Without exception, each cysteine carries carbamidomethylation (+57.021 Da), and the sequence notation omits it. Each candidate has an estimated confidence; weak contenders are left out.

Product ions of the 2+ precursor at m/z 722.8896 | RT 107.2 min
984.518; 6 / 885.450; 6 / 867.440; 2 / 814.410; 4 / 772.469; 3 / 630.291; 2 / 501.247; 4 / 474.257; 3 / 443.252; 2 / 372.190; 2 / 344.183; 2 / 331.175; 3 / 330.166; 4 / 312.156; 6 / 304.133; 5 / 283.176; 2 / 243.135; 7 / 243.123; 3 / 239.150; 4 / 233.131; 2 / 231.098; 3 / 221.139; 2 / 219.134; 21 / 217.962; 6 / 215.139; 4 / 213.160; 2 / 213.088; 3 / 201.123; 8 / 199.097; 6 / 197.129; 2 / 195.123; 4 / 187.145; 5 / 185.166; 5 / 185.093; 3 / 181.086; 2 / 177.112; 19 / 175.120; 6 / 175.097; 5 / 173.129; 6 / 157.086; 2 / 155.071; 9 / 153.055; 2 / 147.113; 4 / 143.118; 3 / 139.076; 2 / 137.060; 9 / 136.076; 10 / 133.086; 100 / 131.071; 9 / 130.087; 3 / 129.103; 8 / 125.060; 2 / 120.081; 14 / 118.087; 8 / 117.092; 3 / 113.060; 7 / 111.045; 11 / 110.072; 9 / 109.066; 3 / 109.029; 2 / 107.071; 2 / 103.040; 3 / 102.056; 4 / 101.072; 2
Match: (-17.03)-QFK(+114.04)EIAAVIETV
Certainty: 0.99
Mods: cyclisation to pyroglutamate on the N-terminus and a diglycine remnant of ubiquitin on K3
Molecular formula: C66H105N15O21
Calculated mass: 1443.7609 Da
Precursor error: +2.6 ppm
Intensity explained: 21%
From protein: COMM domain-containing protein 6 (COMMD6, Q7Z4G1)
Position in protein: 74-85
Neutral mass: 1443.765 Da
Order not fixed by the main ion series: Q1-K3, I5-A6, I9-E10
Assignments:
219.134 y(2)
120.081 imm. F
201.123 y(2)-H2O
118.087 y(1)
885.450 b(7)
984.518 b(8)
330.166 y(3)-H2O
501.247 b(3)
102.056 imm. E
814.410 b(6)
443.252 y(4)-H2O
630.291 b(4)
101.072 imm. Q
867.440 b(7)-H2O

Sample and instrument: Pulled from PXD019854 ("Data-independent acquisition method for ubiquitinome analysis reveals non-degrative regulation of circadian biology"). The sample material stems from Homo sapiens. The sample: strain: U2OS; material: cells; treatment: MG132 (proteasome inhibitor); dose: 10 µM; time: 4 h; medium: DMEM with 10% fetal bovine serum; extract: diGly (K-ε-GG) antibody enrichment; fraction: pool P2. Protease used: trypsin. Fragmentation by HCD; spectra measured on Q Exactive.